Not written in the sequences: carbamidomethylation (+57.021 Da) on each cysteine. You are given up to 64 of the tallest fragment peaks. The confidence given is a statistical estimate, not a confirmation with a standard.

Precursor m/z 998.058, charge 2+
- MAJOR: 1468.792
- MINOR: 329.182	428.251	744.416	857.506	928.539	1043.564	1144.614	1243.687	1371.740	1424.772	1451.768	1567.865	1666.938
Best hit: TVQVVPQVTDAIQAWIAR - almost certain
Modified residues: none | Elemental formula: C90H147N25O26 | Share of listed intensity explained: 99% | Backbone bonds with an ion: 10 of 17 | Taxon: Toxoplasma gondii | Measured neutral mass: 1994.101 Da | Order not fixed by the main ion series: T1-Q3, Q13-R18
Assigned peaks: 744.42 is y6; 857.51 is y7; 928.54 is y8; 1043.56 is y9; 1144.61 is y10; 1243.69 is y11; 1371.74 is y12; 1468.79 is y13; 1567.87 is y14; 1666.94 is y15; 329.18 is b3; 428.25 is b4; 1451.77 is y13-NH3

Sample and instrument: Organisms in this study: Homo sapiens and Toxoplasma gondii RH. Conditions of this sample: strain: RH AP2XII-1 mAID / AP2XI-2 mAID; material: infected human foreskin fibroblast cells; genotype: AP2XII-1 and AP2XI-2 conditional double knockdown (auxin-inducible degron); treatment: indole-3-acetic acid (AP2 depletion); time: 48 h; medium: DMEM with 10% fetal bovine serum. Proteolysis: trypsin. Spectrometer: Q Exactive HF.